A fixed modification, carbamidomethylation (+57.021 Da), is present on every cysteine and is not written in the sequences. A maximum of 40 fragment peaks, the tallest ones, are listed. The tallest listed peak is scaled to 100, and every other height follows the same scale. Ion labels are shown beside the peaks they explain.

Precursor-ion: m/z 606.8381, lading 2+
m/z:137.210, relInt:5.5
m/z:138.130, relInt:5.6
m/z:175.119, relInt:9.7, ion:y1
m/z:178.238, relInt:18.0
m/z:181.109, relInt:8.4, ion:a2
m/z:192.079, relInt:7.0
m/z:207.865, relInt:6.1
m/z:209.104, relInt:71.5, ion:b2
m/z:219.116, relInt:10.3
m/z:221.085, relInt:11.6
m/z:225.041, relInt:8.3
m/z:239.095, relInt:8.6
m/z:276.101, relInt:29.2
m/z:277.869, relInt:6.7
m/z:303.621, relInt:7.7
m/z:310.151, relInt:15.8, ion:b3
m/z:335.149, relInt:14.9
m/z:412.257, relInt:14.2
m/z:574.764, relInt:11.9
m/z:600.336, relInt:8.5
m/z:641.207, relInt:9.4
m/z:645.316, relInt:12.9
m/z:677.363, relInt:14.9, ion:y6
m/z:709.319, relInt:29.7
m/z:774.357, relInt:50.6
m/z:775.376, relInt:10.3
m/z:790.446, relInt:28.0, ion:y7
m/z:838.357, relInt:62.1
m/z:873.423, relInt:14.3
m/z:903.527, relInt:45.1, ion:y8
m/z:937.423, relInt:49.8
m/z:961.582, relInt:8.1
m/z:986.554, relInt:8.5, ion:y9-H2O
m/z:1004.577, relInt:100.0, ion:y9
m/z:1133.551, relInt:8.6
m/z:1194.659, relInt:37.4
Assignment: AHTILSDATKR
Probability correct: 99%
PTMs: none | Calculated mass: 1211.6622 Da | Precursor mass error: -0.5 ppm | Explained intensity: 39% | Bonds covered: 5 of 10 | Observed mass: 1211.662 Da | Order taken from the database: A1-H2, S6-K10

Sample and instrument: Organisms in this study: Spodoptera frugiperda and Trichoplusia ni. The sample: strain: High Five; material: cells; extract: tryptic peptides, high pH reversed-phase prefractionated; method: MaxQuant Andromeda peak list, HCD FTMS. The enzyme used for digestion was trypsin. Charge deconvolution was applied to those fragments whose charge was readable.